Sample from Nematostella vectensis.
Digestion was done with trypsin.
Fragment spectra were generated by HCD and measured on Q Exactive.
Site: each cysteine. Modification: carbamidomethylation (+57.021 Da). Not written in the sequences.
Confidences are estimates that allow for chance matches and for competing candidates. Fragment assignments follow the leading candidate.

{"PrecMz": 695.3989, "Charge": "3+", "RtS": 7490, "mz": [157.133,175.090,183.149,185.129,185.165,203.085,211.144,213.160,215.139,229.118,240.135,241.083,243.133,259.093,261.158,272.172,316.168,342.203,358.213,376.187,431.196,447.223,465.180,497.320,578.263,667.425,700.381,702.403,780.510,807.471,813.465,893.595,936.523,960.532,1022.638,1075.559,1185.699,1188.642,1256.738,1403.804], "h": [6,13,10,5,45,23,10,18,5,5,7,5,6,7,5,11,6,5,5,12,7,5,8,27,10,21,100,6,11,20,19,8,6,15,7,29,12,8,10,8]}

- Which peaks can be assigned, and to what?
  m/z 185.17: a2
m/z 497.32: y4
m/z 667.43: y6
m/z 807.47: y14(2+)
m/z 213.16: b2
m/z 1185.70: y10
m/z 780.51: y7
m/z 272.17: y2
m/z 1256.74: y11
m/z 893.60: y8
m/z 1403.80: y12
m/z 1022.64: y9
m/z 702.40: y12(2+)
m/z 936.52: y16(2+)
m/z 342.20: b3
m/z 358.21: int. PLF

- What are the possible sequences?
  1. VIEEPLFAYELLGIPKPR (high)

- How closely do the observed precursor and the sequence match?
  Error in ppm: +1.5 (calculated m/z 695.3979).